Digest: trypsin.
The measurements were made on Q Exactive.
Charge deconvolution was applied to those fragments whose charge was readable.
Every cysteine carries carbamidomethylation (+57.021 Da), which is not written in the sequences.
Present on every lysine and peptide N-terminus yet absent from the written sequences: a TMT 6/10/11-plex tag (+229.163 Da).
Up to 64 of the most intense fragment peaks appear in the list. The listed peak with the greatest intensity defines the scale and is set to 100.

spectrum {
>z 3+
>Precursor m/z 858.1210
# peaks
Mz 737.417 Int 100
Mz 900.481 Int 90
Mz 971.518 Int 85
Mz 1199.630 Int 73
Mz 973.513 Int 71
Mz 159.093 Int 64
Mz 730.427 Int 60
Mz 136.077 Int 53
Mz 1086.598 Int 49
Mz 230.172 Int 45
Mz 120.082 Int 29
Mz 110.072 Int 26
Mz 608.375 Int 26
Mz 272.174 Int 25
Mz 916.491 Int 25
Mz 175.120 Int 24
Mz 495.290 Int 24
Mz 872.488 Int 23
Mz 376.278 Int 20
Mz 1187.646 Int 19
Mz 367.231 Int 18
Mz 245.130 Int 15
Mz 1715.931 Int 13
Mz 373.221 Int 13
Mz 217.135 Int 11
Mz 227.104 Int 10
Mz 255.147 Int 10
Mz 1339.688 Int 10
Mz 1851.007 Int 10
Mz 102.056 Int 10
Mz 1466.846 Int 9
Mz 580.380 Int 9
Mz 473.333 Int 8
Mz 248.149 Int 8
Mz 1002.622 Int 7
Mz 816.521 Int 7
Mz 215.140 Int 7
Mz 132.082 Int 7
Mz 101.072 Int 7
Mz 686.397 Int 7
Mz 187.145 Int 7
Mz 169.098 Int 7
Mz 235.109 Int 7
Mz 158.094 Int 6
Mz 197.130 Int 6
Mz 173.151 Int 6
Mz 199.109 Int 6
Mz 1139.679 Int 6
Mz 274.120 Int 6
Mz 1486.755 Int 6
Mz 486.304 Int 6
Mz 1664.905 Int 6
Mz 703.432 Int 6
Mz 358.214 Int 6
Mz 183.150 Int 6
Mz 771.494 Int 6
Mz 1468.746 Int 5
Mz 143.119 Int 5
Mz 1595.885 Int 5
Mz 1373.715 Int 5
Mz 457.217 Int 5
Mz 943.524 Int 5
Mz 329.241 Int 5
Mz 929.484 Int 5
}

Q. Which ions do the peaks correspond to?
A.
ion	m/z
imm. Q	101.072
imm. E	102.056
imm. H	110.072
imm. F	120.082
imm. Y	136.077
y(1)-NH3	158.094
imm. W	159.093
y(1)	175.120
int(TL-CO)	187.145
int(TL-H2O)	197.130
int(TP)	199.109
int(TL)	215.140
int(PF-CO)	217.135
int(EP)	227.104
tag ion	230.172
int(YA)	235.109
int(PF)	245.130
b(2)²⁺	248.149
y(2)-NH3	255.147
y(2)	272.174
int(PFL)	358.214
b(1)	367.231
y(3)	373.221
y(4)	486.304
b(2)	495.290
a(3)	580.380
b(3)	608.375
y(6)	730.427
b(4)	737.417
a(5)	872.488
b(5)	900.481
y(8)	916.491
a(6)	943.524
b(6)	971.518
y(9)	973.513
y(10)	1086.598
y(11)	1187.646
b(8)	1199.630
y(12)	1373.715
b(10)-H2O	1468.746
b(10)	1486.755

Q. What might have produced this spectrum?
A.
1) HQLEYALDWTLGGEPFLTPR, 99%

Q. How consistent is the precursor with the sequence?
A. The calculated m/z equals 858.1181; accordingly, the error equals +3.4 ppm.

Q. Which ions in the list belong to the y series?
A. y1, y2, y3, y4, y6, y8, y9, y10, y11 and y12.

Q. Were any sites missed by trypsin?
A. None.